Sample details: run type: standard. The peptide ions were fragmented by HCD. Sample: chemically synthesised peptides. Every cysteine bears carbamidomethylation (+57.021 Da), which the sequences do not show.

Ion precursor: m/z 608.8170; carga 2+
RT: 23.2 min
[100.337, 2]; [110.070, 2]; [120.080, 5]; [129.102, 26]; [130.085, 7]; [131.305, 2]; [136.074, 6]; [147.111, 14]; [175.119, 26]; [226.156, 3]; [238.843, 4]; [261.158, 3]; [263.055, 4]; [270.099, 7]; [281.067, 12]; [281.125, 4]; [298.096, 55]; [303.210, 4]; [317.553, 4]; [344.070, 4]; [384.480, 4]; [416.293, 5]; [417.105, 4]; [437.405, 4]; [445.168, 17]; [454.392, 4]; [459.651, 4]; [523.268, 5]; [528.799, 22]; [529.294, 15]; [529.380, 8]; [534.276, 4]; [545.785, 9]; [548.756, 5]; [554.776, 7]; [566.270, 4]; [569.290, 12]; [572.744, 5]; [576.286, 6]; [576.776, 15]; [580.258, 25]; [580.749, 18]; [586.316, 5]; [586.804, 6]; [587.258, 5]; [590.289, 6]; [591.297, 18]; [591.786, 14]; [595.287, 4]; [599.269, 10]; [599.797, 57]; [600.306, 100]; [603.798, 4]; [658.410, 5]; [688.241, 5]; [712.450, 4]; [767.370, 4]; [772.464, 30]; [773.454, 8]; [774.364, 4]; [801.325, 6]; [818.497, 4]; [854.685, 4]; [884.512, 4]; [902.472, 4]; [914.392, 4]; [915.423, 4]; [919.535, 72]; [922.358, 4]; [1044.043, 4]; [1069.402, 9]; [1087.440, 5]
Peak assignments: 175.119: y1 | 303.210: y2 | 416.293: y3 | 529.380: y4 | 772.464: y6 | 919.535: y7 | 528.799: y8 2+ | 298.096: b2 | 445.168: b3 | 688.241: b5 | 801.325: b6 | 270.099: a2 | 600.306: p-NH3 2+ | 110.070: imm(H) | 120.080: imm(F)
Suggested sequence: CHFNEILKR
Confidence: 99%
Molecular formula: C53H85N17O14S; Precursor mass error: +1.0 ppm; Bond coverage: 7 of 8; Observed mass: 1215.619 Da; Order not fixed by the main ion series: N4-E5